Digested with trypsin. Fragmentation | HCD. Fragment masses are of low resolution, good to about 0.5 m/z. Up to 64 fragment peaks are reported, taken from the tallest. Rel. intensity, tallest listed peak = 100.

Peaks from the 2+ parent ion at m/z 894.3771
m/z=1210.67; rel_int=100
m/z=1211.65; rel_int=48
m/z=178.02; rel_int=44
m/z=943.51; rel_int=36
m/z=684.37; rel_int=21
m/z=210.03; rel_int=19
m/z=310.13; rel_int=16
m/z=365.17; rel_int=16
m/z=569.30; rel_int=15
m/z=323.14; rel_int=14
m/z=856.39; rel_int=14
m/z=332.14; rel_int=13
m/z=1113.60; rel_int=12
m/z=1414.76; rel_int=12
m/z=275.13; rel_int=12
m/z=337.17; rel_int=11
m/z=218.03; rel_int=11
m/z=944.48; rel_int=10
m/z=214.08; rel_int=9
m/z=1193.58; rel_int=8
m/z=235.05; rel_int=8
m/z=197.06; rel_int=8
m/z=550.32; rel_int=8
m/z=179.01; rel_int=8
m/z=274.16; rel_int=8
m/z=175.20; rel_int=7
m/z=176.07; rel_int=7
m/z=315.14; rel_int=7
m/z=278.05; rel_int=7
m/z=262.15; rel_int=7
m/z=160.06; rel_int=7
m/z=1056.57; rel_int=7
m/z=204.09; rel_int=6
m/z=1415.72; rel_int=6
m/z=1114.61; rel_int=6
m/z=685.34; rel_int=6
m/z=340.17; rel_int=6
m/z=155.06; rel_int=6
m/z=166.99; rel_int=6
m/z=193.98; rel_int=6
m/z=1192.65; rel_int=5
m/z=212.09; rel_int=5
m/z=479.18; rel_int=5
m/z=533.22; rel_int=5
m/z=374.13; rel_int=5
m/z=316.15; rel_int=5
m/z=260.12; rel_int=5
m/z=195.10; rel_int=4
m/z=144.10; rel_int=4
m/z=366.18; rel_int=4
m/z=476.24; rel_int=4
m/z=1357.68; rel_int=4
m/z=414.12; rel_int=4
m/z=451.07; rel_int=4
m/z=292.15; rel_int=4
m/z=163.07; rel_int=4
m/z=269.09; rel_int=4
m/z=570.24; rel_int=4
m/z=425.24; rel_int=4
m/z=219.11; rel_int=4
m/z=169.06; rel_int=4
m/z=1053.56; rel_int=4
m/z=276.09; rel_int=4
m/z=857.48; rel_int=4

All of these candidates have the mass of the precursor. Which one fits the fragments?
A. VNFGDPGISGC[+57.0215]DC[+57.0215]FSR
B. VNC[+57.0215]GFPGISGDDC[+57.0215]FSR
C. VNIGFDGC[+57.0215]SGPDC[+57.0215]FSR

B, sequence VNC[+57.0215]GFPGISGDDC[+57.0215]FSR. Tally of matched b and y ions: 8 for A, 13 for B and 5 for C.

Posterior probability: 99%
Peak identities:
  175.20 y1
  197.06 b2-NH3
  214.08 b2
  262.15 y2
  374.13 b3
  414.12 b4-NH3
  550.32 a5
  569.30 y4
  570.24 y4 M+1
  684.37 y5
  685.34 y5 M+1
  856.39 y7
  857.48 y7 M+1
  943.51 y8
  944.48 y8 M+1
  1056.57 y9
  1113.60 y10
  1114.61 y10 M+1
  1192.65 y11-H2O
  1193.58 y11-NH3
  1210.67 y11
  1211.65 y11 M+1
  1357.68 y12
  1414.76 y13
  1415.72 y13 M+1